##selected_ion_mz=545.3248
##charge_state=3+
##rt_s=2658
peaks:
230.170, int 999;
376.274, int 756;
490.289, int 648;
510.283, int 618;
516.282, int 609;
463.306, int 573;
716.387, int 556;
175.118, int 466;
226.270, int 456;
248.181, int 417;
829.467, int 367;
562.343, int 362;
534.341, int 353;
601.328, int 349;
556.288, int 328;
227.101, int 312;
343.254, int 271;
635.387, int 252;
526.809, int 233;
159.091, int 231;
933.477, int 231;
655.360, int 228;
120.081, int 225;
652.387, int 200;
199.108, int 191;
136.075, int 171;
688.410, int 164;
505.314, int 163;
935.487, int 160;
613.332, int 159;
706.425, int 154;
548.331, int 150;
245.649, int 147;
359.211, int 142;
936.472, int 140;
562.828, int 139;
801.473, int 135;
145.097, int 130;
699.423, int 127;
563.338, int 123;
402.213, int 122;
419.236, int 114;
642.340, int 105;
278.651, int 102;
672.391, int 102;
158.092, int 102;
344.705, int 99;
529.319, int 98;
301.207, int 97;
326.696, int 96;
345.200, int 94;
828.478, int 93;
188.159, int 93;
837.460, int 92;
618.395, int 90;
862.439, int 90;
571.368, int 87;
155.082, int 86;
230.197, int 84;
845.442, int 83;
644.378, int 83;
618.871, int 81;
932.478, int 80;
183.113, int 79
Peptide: (+229.16)-LM(+15.99)PEIVATASK(+229.16)
Match confidence: almost certain
PTMs: a TMT 6/10/11-plex tag on the N-terminus, oxidation on M2 and a TMT 6/10/11-plex tag on K11; Calculated mass: 1632.9526 Da; Explained intensity: 38%; Bond coverage: 9 of 10; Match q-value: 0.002; Source protein: Stalled ribosome sensor GCN1 (GCN1, Q92616); Precursor neutral mass: 1632.953 Da
Annotated peaks:
- 376.274: y1 +K(+229.16)
- 463.306: y2 +S
- 534.341: y3 +A
- 635.387: y4 +T
- 706.425: y5 +A
- 343.254: b1 +(+229.16)-L
- 490.289: b2 +M(+15.99)
- 716.387: b4 +PE
- 829.467: b5 +I
- 688.410: y5-H2O
- 345.200: y5-NH3++
- 652.387: b4-CH4SO
- 801.473: a5
- 230.170: cleaved tag

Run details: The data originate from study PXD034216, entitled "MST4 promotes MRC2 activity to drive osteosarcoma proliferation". The analysed material came from Homo sapiens. Peptides were generated by digestion with trypsin. How were the spectra acquired? On Orbitrap Fusion, using HCD.